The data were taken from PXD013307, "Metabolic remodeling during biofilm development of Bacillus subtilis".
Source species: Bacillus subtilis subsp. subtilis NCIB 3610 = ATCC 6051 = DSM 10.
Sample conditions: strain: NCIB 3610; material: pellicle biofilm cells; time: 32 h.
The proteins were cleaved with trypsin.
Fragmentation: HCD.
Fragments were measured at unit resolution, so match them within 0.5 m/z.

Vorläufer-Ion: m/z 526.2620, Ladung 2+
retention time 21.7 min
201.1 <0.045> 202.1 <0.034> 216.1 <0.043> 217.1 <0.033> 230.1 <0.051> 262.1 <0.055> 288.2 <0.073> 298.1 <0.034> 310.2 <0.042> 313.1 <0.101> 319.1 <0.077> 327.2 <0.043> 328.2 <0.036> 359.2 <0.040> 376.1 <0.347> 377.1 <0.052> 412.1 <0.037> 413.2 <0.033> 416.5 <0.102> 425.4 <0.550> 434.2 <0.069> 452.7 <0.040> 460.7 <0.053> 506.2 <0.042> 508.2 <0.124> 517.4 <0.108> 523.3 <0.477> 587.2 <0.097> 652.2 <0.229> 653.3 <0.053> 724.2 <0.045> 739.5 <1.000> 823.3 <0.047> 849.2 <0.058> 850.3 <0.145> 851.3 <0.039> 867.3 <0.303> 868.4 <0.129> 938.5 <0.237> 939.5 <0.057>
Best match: LAQSEFGGSR (confidence 99%)
Modified residues: none; Share of listed intensity explained: 79%; Bond coverage: 8 of 9; Source protein: Uncharacterized protein YxeQ (yxeQ, P54956); Residues: 216-225; Stretches of unproven order: S9-R10
Fragment ions:
m/z 262.1: y2
m/z 319.1: y3
m/z 376.1: y4
m/z 523.3: y5
m/z 652.2: y6
m/z 739.5: y7
m/z 867.3: y8
m/z 434.2: y8^2
m/z 938.5: y9
m/z 313.1: b3
m/z 359.2: y4-NH3
m/z 506.2: y5-NH3
m/z 850.3: y8-NH3
m/z 425.4: y8-H2O^2
m/z 517.4: prec-H2O^2
m/z 377.1: y4 M+1
m/z 653.3: y6 M+1
m/z 851.3: y8-NH3 M+1
m/z 868.4: y8 M+1
m/z 939.5: y9 M+1